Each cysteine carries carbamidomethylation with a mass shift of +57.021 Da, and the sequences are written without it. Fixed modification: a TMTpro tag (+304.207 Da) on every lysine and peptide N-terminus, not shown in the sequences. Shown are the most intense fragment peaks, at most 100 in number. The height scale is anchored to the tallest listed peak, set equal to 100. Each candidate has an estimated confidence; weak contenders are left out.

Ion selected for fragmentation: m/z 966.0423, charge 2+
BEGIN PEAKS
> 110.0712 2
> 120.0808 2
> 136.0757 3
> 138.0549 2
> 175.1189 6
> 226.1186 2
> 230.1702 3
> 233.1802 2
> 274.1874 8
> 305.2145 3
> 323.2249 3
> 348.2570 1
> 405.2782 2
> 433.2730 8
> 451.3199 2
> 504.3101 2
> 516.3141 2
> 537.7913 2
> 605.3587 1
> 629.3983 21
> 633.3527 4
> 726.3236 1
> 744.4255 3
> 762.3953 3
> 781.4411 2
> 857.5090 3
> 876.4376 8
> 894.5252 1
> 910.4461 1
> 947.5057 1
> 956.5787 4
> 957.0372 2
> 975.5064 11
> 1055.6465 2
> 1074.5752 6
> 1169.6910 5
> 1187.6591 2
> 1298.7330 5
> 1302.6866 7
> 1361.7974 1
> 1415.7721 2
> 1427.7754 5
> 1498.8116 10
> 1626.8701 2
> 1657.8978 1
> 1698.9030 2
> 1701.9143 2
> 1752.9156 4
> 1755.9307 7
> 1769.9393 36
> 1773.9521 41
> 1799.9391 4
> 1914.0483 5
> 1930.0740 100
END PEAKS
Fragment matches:
y1+	175.1189
y2+	274.1874
y4+	516.3141
y5+	629.3983
y6+	744.4255
y7+	857.5090
y8+	956.5787
y9+	1055.6465
y10+	1169.6910
y11+	1298.7330
y12+	1427.7754
y13+	1498.8116
b1+	433.2730
b2+	504.3101
b3+	633.3527
b4+	762.3953
b5+	876.4376
b6+	975.5064
b7+	1074.5752
b8+	1187.6591
b9+	1302.6866
b10+	1415.7721
b12+	1657.8978
a1+	405.2782
a3+	605.3587
a6+	947.5057
precursor-H2O++	957.0372
tag ion	305.2145
Possible identities: {"QAEENVVIDILEVR": 0.99}
Mods: only the fixed ones; Chemical formula: C78[13C]7H144N20[15N]2O28; Share of listed intensity explained: 37%; Backbone bonds with an ion: 12 of 13; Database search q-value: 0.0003; Protein match: Sortilin-related VPS10 domain containing receptor 2 (Sorcs2, D3ZW09); Precursor neutral mass: 1930.070 Da

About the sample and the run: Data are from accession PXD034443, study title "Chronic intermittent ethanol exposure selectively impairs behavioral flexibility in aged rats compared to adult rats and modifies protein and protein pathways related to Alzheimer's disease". Material from Rattus norvegicus was analysed. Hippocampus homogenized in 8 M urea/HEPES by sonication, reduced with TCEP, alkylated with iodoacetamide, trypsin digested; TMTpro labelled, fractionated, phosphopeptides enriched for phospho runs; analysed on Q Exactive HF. Sample details: material: hippocampus; time: aged (70 weeks old at start); tmt mix: ethanol gavage and water gavage rats; fraction: 15. Digest: trypsin. Spectra were acquired on Q Exactive HF.